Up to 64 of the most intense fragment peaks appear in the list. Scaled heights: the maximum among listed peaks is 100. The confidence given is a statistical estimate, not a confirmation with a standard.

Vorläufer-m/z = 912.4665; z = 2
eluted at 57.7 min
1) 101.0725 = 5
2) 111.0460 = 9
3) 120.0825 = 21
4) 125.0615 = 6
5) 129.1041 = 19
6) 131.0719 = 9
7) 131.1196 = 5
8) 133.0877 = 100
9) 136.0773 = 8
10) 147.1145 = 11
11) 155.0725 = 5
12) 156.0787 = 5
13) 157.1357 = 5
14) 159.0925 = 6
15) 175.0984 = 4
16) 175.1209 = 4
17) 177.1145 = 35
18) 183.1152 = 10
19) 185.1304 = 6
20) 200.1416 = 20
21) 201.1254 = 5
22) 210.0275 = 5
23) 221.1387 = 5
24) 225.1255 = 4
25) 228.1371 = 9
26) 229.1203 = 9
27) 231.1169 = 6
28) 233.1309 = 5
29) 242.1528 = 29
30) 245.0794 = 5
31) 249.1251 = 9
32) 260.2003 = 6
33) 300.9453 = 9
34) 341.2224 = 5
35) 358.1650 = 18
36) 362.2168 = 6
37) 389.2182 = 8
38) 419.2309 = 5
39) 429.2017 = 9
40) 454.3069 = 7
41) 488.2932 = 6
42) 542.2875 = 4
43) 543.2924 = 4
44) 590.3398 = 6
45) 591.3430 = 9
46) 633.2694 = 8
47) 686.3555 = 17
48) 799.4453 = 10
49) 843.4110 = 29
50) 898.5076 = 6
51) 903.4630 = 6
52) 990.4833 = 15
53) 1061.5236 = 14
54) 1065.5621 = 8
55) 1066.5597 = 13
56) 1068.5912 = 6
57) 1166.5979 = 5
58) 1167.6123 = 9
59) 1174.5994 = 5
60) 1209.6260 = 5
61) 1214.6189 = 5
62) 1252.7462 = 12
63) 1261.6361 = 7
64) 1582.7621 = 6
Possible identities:
* IQYGTSLAFPISSMTAH	0.99
Chemical formula: C82H126N20O25S | Precursor error: +14.3 ppm | Intensity explained: 25% | Bonds covered: 8 of 16 | Precursor neutral mass: 1822.918 Da | Cleavage: one end was not made by the enzyme | Residues the ladder does not order: I1-Q2, Y3-T5, P10-I11, S12-A16
Assigned peaks:
1) 101.0725 = 5 = imm. Q
2) 111.0460 = 9 = ?
3) 120.0825 = 21 = imm. F
4) 125.0615 = 6 = ?
5) 129.1041 = 19 = ?
6) 131.0719 = 9 = ?
7) 131.1196 = 5 = ?
8) 133.0877 = 100 = ?
9) 136.0773 = 8 = imm. Y
10) 147.1145 = 11 = ?
11) 155.0725 = 5 = ?
12) 156.0787 = 5 = y1
13) 157.1357 = 5 = ?
14) 159.0925 = 6 = ?
15) 175.0984 = 4 = ?
16) 175.1209 = 4 = ?
17) 177.1145 = 35 = ?
18) 183.1152 = 10 = ?
19) 185.1304 = 6 = ?
20) 200.1416 = 20 = ?
21) 201.1254 = 5 = ?
22) 210.0275 = 5 = ?
23) 221.1387 = 5 = ?
24) 225.1255 = 4 = b2-NH3
25) 228.1371 = 9 = ?
26) 229.1203 = 9 = ?
27) 231.1169 = 6 = ?
28) 233.1309 = 5 = ?
29) 242.1528 = 29 = b2
30) 245.0794 = 5 = ?
31) 249.1251 = 9 = ?
32) 260.2003 = 6 = ?
33) 300.9453 = 9 = ?
34) 341.2224 = 5 = ?
35) 358.1650 = 18 = ?
36) 362.2168 = 6 = ?
37) 389.2182 = 8 = ?
38) 419.2309 = 5 = internal SLAF
39) 429.2017 = 9 = ?
40) 454.3069 = 7 = ?
41) 488.2932 = 6 = ?
42) 542.2875 = 4 = ?
43) 543.2924 = 4 = ?
44) 590.3398 = 6 = ?
45) 591.3430 = 9 = ?
46) 633.2694 = 8 = y6
47) 686.3555 = 17 = ?
48) 799.4453 = 10 = ?
49) 843.4110 = 29 = y8
50) 898.5076 = 6 = ?
51) 903.4630 = 6 = prec-H2O^2+
52) 990.4833 = 15 = y9
53) 1061.5236 = 14 = y10
54) 1065.5621 = 8 = ?
55) 1066.5597 = 13 = ?
56) 1068.5912 = 6 = ?
57) 1166.5979 = 5 = ?
58) 1167.6123 = 9 = ?
59) 1174.5994 = 5 = y11
60) 1209.6260 = 5 = ?
61) 1214.6189 = 5 = ?
62) 1252.7462 = 12 = ?
63) 1261.6361 = 7 = y12
64) 1582.7621 = 6 = y15

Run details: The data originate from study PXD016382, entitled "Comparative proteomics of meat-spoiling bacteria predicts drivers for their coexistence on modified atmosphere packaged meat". The sample: material: bacterial cells; medium: meat simulation medium; time: exponential growth phase. Protease: trypsin. How were the spectra acquired? On Q Exactive HF-X, using HCD.